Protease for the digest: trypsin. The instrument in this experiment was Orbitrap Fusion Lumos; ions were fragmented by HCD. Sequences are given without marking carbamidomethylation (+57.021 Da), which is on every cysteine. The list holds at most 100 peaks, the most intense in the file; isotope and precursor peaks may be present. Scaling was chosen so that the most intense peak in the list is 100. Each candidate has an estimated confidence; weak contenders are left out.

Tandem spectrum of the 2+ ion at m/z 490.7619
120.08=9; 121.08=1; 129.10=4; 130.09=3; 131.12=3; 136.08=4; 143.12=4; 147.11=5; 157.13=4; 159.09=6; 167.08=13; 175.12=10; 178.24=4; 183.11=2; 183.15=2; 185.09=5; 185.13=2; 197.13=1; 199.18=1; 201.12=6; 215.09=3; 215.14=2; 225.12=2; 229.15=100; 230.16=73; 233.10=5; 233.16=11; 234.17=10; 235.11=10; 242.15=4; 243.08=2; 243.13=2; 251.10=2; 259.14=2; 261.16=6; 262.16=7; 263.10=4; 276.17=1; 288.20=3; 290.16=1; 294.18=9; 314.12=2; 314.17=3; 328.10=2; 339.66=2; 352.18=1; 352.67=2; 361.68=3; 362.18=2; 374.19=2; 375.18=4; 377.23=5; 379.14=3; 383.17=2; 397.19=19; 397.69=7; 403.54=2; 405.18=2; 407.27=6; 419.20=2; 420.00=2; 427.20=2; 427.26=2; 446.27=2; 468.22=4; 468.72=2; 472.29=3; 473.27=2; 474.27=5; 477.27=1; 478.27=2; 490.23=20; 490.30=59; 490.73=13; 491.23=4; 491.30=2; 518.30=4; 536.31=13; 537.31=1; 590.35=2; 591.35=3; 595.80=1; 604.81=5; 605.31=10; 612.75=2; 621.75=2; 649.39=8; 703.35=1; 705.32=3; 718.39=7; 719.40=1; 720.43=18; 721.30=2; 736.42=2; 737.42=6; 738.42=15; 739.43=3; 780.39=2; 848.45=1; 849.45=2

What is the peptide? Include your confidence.
  EMALELFK: high

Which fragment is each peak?
y1 147.11, y2 294.18, y3 407.27, y4 536.31, y5 649.39, y6 720.43, y1-H2O 129.10, y1-NH3 130.09, y4-H2O 518.30, b2-H2O 243.08, b3-H2O 314.12, b4-H2O 427.20, a2 233.10, Imm-F 120.08, Imm-F 13C 121.08, y4 13C 537.31

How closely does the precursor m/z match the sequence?
m/z (calc) = 490.7597; error = +4.5 ppm.

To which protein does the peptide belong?
DNA-directed RNA polymerase subunit beta' (rpoC, Q2RFP0), residues 360 to 367; it is shared, with other genes numbering 1.

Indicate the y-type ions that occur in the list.
y1, y2, y3, y4, y5 and y6.